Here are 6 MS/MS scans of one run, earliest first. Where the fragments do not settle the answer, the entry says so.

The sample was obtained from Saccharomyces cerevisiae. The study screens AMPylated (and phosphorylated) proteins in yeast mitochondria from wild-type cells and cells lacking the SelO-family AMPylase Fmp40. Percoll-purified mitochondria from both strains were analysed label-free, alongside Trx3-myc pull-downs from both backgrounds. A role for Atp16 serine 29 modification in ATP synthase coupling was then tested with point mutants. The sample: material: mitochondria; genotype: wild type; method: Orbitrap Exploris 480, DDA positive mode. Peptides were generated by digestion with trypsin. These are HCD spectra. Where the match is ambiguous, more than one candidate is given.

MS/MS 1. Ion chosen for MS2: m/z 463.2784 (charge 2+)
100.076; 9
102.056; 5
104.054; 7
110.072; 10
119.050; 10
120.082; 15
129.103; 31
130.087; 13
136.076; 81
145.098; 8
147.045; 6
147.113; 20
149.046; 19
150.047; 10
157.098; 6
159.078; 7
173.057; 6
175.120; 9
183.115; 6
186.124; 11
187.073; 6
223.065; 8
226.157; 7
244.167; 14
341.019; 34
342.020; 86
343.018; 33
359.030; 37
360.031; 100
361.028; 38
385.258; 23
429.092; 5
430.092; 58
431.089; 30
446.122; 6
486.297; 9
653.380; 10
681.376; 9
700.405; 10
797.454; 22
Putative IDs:
#1 KPSLDPLR, 90%
Precursor mass error: +3.2 ppm | Bonds covered: 4 of 7 | Stretches of unproven order: S3-D5, P6-L7
Fragment matches: 385.258 -> y3, 797.454 -> y7, 700.405 -> y6, 175.120 -> y1, 226.157 -> b2

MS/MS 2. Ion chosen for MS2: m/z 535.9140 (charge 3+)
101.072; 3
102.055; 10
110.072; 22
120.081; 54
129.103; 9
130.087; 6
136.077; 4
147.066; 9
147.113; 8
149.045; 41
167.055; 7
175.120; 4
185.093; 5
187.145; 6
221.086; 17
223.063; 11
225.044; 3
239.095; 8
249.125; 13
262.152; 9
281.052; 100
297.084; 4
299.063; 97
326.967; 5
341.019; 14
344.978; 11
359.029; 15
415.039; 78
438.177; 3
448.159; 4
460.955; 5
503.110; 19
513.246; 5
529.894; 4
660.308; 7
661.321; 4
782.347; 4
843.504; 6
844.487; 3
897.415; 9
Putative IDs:
#1 FEPSFTPNHDDTAK, 60%
Fragment matches: 120.081 -> imm. F, 110.072 -> imm. H, 249.125 -> a2, 102.055 -> imm. E, 129.103 -> y1-H2O, 897.415 -> y8, 147.113 -> y1, 130.087 -> y1-NH3, 782.347 -> y7-H2O

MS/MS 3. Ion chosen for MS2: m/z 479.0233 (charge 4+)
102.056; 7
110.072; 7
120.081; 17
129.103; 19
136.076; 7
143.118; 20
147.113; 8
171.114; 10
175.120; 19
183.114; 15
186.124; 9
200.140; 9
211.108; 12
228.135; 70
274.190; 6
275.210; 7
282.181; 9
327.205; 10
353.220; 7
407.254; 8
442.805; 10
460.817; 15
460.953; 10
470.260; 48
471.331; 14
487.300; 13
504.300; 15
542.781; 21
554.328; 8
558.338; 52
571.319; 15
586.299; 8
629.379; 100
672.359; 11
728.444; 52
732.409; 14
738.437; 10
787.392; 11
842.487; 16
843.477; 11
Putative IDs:
#1 RLHFLASSGDSISAPVKK, 90%
Precursor mass error: +5.8 ppm | Bonds covered: 8 of 17 | Stretches of unproven order: R1-H3, L5-A6, S7-D10, I12-A14, P15-V16
Fragment matches: 542.781 -> b10 2+, 129.103 -> y1-H2O, 120.081 -> imm. F, 471.331 -> y4, 738.437 -> b6, 147.113 -> y1, 407.254 -> b3, 586.299 -> b11 2+, 554.328 -> b4, 110.072 -> imm. H, 275.210 -> y2

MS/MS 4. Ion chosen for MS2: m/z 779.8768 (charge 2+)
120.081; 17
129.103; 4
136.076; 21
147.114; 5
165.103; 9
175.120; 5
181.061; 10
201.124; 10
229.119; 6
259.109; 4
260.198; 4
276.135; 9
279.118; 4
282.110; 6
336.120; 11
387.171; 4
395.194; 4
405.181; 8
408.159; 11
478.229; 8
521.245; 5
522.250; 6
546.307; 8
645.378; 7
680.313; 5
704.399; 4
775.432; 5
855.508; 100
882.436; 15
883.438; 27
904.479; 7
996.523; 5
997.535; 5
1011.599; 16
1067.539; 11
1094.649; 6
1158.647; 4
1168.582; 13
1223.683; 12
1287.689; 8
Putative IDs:
#1 DLYGDLPYSTTASR, 60%
Fragment matches: 136.076 -> imm. Y, 882.436 -> y8, 201.124 -> a2, 229.119 -> b2, 175.120 -> y1

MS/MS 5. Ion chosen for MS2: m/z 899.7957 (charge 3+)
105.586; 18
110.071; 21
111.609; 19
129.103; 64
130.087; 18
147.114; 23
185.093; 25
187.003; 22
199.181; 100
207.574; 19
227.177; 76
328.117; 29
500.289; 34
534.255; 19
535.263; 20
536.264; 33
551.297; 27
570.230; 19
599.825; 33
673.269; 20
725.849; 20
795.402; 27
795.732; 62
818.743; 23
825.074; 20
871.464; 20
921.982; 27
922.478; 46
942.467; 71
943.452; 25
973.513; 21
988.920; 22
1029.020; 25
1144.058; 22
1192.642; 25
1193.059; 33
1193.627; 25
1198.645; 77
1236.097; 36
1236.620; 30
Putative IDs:
#1 LLSPDDTLDLEWTPHSEVSSSLKK, 90%
Precursor mass error: +4.0 ppm | Bonds covered: 7 of 23 | Stretches of unproven order: S3-P4, T7-L8, D9-T13, H15-K23
Fragment matches: 199.181 -> a2, 1198.645 -> y11, 227.177 -> b2, 129.103 -> y1-H2O, 922.478 -> y16 2+ 13C, 1236.097 -> y22 2+, 599.825 -> y11 2+, 328.117 -> PDD internal, 551.297 -> y10 2+, 921.982 -> y16 2+, 1029.020 -> y18 2+, 147.114 -> y1, 1144.058 -> y20 2+, 110.071 -> imm. H, 130.087 -> y1-NH3

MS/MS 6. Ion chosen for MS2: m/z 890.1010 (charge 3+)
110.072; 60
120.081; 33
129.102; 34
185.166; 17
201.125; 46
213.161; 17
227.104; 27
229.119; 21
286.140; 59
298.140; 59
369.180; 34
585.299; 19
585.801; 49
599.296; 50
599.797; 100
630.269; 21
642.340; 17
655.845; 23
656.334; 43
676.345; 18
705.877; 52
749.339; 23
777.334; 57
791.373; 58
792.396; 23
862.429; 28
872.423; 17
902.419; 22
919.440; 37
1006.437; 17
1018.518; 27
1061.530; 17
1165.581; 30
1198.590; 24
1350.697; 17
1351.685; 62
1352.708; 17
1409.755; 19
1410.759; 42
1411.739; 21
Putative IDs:
#1 DLGIGYNAKPDMEVFVQGDETLEK, 90%
Precursor mass error: +2.8 ppm | Bonds covered: 6 of 23 | Stretches of unproven order: D1-L2, I4-V14, G18-K24
Fragment matches: 286.140 -> b3, 791.373 -> y7, 201.125 -> a2, 919.440 -> y8, 129.102 -> y1-H2O, 120.081 -> imm. F, 1165.581 -> y10, 1018.518 -> y9, 902.419 -> y8-NH3, 229.119 -> b2